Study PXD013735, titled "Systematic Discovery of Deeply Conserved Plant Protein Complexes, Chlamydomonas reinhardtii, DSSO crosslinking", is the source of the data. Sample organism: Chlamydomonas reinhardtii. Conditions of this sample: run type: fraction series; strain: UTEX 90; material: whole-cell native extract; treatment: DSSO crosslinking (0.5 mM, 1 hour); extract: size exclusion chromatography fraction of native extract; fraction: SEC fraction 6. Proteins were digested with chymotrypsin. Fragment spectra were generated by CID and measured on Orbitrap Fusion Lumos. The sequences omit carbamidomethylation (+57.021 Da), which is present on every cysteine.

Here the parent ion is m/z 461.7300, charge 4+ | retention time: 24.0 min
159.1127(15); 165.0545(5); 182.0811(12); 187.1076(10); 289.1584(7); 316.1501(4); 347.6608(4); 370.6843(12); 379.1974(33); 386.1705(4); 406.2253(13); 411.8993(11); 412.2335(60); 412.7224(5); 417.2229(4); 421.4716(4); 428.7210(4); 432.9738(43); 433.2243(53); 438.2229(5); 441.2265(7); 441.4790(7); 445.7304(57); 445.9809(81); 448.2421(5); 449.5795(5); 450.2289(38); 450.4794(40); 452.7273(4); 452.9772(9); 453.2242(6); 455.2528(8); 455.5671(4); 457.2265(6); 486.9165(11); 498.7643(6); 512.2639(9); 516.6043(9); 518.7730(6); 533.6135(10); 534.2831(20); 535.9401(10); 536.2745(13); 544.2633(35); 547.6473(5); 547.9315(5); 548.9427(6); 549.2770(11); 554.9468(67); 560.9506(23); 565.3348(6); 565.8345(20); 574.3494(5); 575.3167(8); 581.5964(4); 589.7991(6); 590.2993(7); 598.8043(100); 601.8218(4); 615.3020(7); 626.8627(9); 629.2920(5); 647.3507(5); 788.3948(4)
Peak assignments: 182.08 (y1), 386.17 (y3), 629.29 (y5), 379.20 (y6 2+), 615.30 (y10 2+), 432.97 (y15 4+), 438.22 (b8 2+), 544.26 (b10 2+), 486.92 (b13 3+), 535.94 (b14 3+), 554.95 (b15 3+), 370.68 (y6-NH3 2+), 445.73 (p-CH4SO 4+), 457.23 (p-H2O 4+), 433.22 (y15 4+ 13C), 445.98 (p-CH4SO 4+ 13C), 536.27 (b14 3+ 13C)
What it could be:
  DARGSKLM(ox)PDKKDFGY (confidence 0.99)
Explained intensity: 44%
Bond coverage: 8 of 15
Species: Chlamydomonas reinhardtii
Neutral mass: 1842.891 Da